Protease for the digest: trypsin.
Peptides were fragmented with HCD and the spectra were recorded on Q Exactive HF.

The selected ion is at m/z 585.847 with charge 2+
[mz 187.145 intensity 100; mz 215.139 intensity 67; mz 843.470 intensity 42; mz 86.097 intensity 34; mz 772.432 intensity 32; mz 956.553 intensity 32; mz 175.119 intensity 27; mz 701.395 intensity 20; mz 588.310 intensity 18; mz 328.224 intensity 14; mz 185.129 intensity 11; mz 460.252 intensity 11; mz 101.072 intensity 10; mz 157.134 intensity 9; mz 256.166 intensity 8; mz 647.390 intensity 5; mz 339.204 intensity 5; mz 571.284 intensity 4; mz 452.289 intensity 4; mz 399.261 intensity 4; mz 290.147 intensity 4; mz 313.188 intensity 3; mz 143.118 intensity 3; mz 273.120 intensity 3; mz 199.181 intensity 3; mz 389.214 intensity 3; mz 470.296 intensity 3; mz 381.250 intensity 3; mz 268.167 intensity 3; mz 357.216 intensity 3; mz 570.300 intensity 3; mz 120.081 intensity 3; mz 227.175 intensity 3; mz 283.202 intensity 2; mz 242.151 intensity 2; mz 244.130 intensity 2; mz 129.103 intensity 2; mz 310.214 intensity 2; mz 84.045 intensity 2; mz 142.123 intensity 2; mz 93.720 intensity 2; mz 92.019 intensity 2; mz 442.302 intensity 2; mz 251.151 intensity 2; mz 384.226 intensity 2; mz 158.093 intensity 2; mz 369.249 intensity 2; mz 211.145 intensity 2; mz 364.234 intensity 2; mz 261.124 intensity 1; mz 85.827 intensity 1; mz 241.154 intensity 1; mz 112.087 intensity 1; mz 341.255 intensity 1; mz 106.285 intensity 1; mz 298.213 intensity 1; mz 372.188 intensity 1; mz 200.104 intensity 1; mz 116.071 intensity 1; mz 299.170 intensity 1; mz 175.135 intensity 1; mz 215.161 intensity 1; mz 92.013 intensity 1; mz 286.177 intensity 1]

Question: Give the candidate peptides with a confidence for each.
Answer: TLLAAIQAVDR
Reliability: 99%
Runners-up: n/a

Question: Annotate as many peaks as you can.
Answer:
175.119  y(1)+
290.147  y(2)+
389.214  y(3)+
460.252  y(4)+
588.310  y(5)+
701.395  y(6)+
772.432  y(7)+
843.470  y(8)+
956.553  y(9)+
215.139  b(2)+
328.224  b(3)+
399.261  b(4)+
470.296  b(5)+
158.093  y(1)-NH3+
273.120  y(2)-NH3+
372.188  y(3)-NH3+
570.300  y(5)-H2O+
571.284  y(5)-NH3+
310.214  b(3)-H2O+
381.250  b(4)-H2O+
452.289  b(5)-H2O+
187.145  a(2)+
442.302  a(5)+
157.134  internal LA-CO
185.129  internal LA
199.181  internal LL-CO
200.104  internal QA
227.175  internal LL
242.151  internal IQ
256.166  internal LAA
298.213  internal LLA
299.170  internal QAV
313.188  internal AIQ
369.249  internal LLAA
384.226  internal AAIQ
84.045  Imm-Q-NH3
86.097  Imm-L/I
101.072  Imm-Q
112.087  Imm-R-NH3

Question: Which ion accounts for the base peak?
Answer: m/z 187.145: a(2)+, the first 2 residues (TL), charge 1+, minus CO.